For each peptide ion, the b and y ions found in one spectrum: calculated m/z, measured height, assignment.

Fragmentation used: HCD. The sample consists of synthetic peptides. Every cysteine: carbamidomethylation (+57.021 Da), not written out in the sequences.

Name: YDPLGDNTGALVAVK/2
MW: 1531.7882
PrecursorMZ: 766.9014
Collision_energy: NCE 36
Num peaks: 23
147.113 54 y_1
246.181 37 y_2
279.098 36 b_2
317.218 66 y_3
376.150 18 b_3
416.287 44 y_4
489.234 3 b_4
529.371 23 y_5
546.256 4 b_5
579.330 1 y_12++
600.408 10 y_6
627.856 31 y_13++
657.429 37 y_7
661.283 1 b_6
758.477 22 y_8
775.326 1 b_7
872.520 26 y_9
987.547 16 y_10
1004.432 1 b_10
1044.568 100 y_11
1117.516 1 b_11
1157.652 28 y_12
1254.705 10 y_13

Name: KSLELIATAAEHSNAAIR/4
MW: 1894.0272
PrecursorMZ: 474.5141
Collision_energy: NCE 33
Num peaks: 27
175.119 86 y_1
216.134 3 b_2
288.203 22 y_2
329.218 13 b_3
342.718 2 b_6++
359.240 16 y_3
378.237 2 b_7++
380.863 4 y_11+++
384.709 82 y_7++
430.277 18 y_4
449.230 25 y_8++
458.261 39 b_4
484.749 80 y_9++
520.268 100 y_10++
544.320 30 y_5
564.319 6 b_11++
570.791 93 y_11++
589.651 4 y_17+++
606.310 89 y_12++
631.352 81 y_6
662.852 6 y_13++
684.429 38 b_6
755.466 10 b_7
768.411 51 y_7
897.454 19 y_8
968.491 13 y_9
1039.528 6 y_10

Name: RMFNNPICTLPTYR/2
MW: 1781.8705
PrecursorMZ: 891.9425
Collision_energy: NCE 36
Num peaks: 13
175.119 100 y_1
536.283 28 y_4
549.260 10 b_4
649.367 10 y_5
663.303 32 b_5
750.414 8 y_6
873.440 35 b_7
910.445 8 y_7
1033.471 9 b_8
1120.582 46 y_9
1134.518 12 b_9
1247.602 24 b_10
1626.777 8 y_13

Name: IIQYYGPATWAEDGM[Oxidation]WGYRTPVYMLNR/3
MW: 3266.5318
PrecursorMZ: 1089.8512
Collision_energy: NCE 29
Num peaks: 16
175.119 6 y_1
227.175 25 b_2
355.234 72 b_3
518.297 29 b_4
880.424 40 y_14++
892.471 9 y_7
937.937 17 y_15++
1002.459 17 y_16++
1037.977 18 y_17++
1131.017 24 y_18++
1181.541 17 y_19++
1265.586 54 y_21++
1286.602 7 b_22++
1294.096 100 y_22++
1375.628 61 y_23++
1457.160 29 y_24++

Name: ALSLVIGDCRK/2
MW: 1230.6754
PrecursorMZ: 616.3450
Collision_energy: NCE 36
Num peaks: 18
147.113 5 y_1
185.128 32 b_2
272.160 41 b_3
303.214 2 y_2
318.150 2 y_5++
374.692 10 y_6++
385.245 11 b_4
424.226 8 y_7++
463.245 69 y_3
480.768 4 y_8++
484.313 7 b_5
524.284 7 y_9++
578.271 8 y_4
635.293 71 y_5
748.377 100 y_6
847.445 62 y_7
960.530 12 y_8
1047.562 37 y_9

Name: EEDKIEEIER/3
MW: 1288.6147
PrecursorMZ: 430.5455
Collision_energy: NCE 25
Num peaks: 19
152.584 1 y_2++
175.119 30 y_1
209.126 11 y_3++
259.092 6 b_2
273.648 1 y_4++
304.162 74 y_2
338.169 2 y_5++
394.711 3 y_6++
417.246 83 y_3
437.195 1 b_7++
458.759 15 y_7++
516.272 49 y_8++
546.288 100 y_4
580.793 9 y_9++
615.298 4 b_5
675.331 34 y_5
744.341 1 b_6
788.415 12 y_6
873.384 1 b_7

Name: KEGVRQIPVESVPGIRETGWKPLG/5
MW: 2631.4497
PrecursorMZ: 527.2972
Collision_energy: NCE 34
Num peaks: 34
189.123 11 y_2
258.145 3 b_2
286.176 100 y_3
303.515 1 b_8+++
329.190 2 y_6++
349.701 4 b_6++
379.552 1 b_10+++
406.243 40 b_7++
408.563 2 b_11+++
414.271 7 y_4
437.579 91 y_12+++
454.769 34 b_8++
504.303 50 b_9++
522.285 3 y_9++
568.825 40 b_10++
570.336 5 b_5
578.827 3 y_10++
600.350 2 y_5
607.338 18 y_11++
612.341 51 b_11++
655.864 94 y_12++
657.372 10 y_6
661.875 5 b_12++
678.376 7 b_19+++
688.381 1 y_19+++
698.394 2 b_6
705.399 1 y_13++
740.403 1 b_20+++
740.415 1 y_20+++
748.915 2 y_14++
758.420 1 y_7
795.454 1 b_15++
811.478 15 b_7
1007.600 2 b_9

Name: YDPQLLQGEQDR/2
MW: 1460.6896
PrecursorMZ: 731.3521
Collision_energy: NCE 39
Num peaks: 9
175.119 100 y_1
279.098 7 b_2
418.204 13 y_3
604.269 40 y_5
732.327 39 y_6
845.411 59 y_7
958.495 48 y_8
1086.554 12 y_9
1183.607 12 y_10

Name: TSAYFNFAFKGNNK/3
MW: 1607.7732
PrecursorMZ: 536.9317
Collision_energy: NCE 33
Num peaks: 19
131.081 24 y_2++
147.113 25 y_1
189.087 81 b_2
260.124 10 b_3
261.156 12 y_2
375.199 5 y_3
432.220 67 y_4
463.248 24 y_8++
520.270 56 y_9++
560.315 48 y_5
593.804 100 y_10++
675.336 69 y_11++
707.383 68 y_6
710.854 55 y_12++
754.370 16 y_13++
778.421 89 y_7
925.489 65 y_8
1039.532 73 y_9
1186.600 32 y_10

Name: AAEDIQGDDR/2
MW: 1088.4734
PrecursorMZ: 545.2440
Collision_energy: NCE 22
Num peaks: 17
143.081 38 b_2
175.119 4 y_1
272.124 18 b_3
290.146 13 y_2
352.172 3 y_6++
387.151 35 b_4
405.173 5 y_3
462.194 74 y_4
474.207 53 y_8++
500.235 40 b_5
509.725 12 y_9++
590.253 100 y_5
628.294 29 b_6
703.337 23 y_6
800.342 5 b_8
818.364 43 y_7
947.406 31 y_8

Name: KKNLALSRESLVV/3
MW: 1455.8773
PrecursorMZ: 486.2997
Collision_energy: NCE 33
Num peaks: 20
118.086 49 y_1
129.102 23 b_2++
217.155 9 y_2
257.197 5 b_2
278.184 1 b_5++
334.726 1 b_6++
371.240 2 b_3
456.293 1 b_8++
484.324 3 b_4
520.814 2 b_9++
543.830 1 y_10++
546.313 1 y_5
564.330 31 b_10++
620.872 100 b_11++
668.445 1 b_6
670.406 39 b_12++
789.446 2 y_7
902.531 2 y_8
1127.653 1 b_10
1240.737 2 b_11

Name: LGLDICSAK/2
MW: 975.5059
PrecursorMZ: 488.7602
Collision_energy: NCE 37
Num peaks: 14
147.113 18 y_1
171.113 54 b_2
218.150 22 y_2
284.197 4 b_3
289.652 1 y_5++
305.182 62 y_3
399.224 19 b_4
403.707 1 y_7++
465.213 100 y_4
512.308 1 b_5
578.297 65 y_5
693.324 78 y_6
806.408 23 y_7
863.429 77 y_8

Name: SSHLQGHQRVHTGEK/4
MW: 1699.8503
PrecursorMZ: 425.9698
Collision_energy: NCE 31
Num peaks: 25
147.113 26 y_1
167.092 3 y_3++
175.071 11 b_2
217.616 3 y_4++
312.130 13 b_3
333.177 11 y_3
364.528 3 y_9+++
374.180 2 b_7++
383.535 3 y_10+++
413.730 3 y_7++
423.218 3 b_11+++
426.222 100 y_11+++
434.225 15 y_4
463.916 13 y_12+++
475.908 5 b_13+++
477.759 15 y_8++
509.603 32 y_13+++
516.260 8 b_9++
518.922 8 b_14+++
538.613 3 y_14+++
546.289 3 y_9++
553.273 4 b_5
574.800 27 y_10++
638.829 16 y_11++
695.371 19 y_12++